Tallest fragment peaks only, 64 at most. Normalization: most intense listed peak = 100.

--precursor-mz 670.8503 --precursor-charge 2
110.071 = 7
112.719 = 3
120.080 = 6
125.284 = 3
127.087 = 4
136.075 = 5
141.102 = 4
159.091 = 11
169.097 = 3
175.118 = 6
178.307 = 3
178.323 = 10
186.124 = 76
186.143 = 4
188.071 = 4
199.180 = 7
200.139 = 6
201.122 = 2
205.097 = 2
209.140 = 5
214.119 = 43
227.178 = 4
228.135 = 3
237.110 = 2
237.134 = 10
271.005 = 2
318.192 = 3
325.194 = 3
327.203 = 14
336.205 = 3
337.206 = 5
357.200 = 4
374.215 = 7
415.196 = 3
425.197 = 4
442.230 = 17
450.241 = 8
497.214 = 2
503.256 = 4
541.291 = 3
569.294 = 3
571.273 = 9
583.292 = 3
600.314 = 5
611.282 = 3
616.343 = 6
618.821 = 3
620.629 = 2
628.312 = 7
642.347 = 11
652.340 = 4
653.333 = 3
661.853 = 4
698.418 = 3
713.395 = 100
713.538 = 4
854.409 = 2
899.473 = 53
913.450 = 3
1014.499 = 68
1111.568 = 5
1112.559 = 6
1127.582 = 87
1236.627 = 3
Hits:
1. NVLDWPLEAQR	99%
Elemental formula: C60H93N17O18
Theoretical neutral mass: 1339.6884 Da
Precursor error: -1.8 ppm
Bonds covered: 8 of 10
Assigned peaks:
110.071 = 7 [n/a]
112.719 = 3 [n/a]
120.080 = 6 [n/a]
125.284 = 3 [n/a]
127.087 = 4 [n/a]
136.075 = 5 [n/a]
141.102 = 4 [n/a]
159.091 = 11 [imm W]
169.097 = 3 [n/a]
175.118 = 6 [y(1)]
178.307 = 3 [n/a]
178.323 = 10 [n/a]
186.124 = 76 [a(2)]
186.143 = 4 [n/a]
188.071 = 4 [n/a]
199.180 = 7 [n/a]
200.139 = 6 [n/a]
201.122 = 2 [n/a]
205.097 = 2 [n/a]
209.140 = 5 [n/a]
214.119 = 43 [b(2)]
227.178 = 4 [n/a]
228.135 = 3 [n/a]
237.110 = 2 [n/a]
237.134 = 10 [n/a]
271.005 = 2 [n/a]
318.192 = 3 [n/a]
325.194 = 3 [n/a]
327.203 = 14 [b(3)]
336.205 = 3 [n/a]
337.206 = 5 [n/a]
357.200 = 4 [y(6)^2+]
374.215 = 7 [y(3)]
415.196 = 3 [internal-LDW]
425.197 = 4 [n/a]
442.230 = 17 [b(4)]
450.241 = 8 [y(7)^2+]
497.214 = 2 [n/a]
503.256 = 4 [y(4)]
541.291 = 3 [n/a]
569.294 = 3 [n/a]
571.273 = 9 [n/a]
583.292 = 3 [n/a]
600.314 = 5 [a(5)]
611.282 = 3 [b(5)-NH3]
616.343 = 6 [y(5)]
618.821 = 3 [n/a]
620.629 = 2 [n/a]
628.312 = 7 [b(5)]
642.347 = 11 [n/a]
652.340 = 4 [n/a]
653.333 = 3 [n/a]
661.853 = 4 [precursor-H2O^2+]
698.418 = 3 [n/a]
713.395 = 100 [y(6)]
713.538 = 4 [n/a]
854.409 = 2 [n/a]
899.473 = 53 [y(7)]
913.450 = 3 [n/a]
1014.499 = 68 [y(8)]
1111.568 = 5 [n/a]
1112.559 = 6 [n/a]
1127.582 = 87 [y(9)]
1236.627 = 3 [n/a]

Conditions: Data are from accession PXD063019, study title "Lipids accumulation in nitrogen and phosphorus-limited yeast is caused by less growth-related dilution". Species listed for the study: Yarrowia lipolytica and Rhodotorula toruloides. Sample details: strain: IFO0880; material: cells; method: label-free data-dependent acquisition, Orbitrap Fusion Lumos. The proteins had been digested by trypsin. The peptide ions were fragmented by HCD.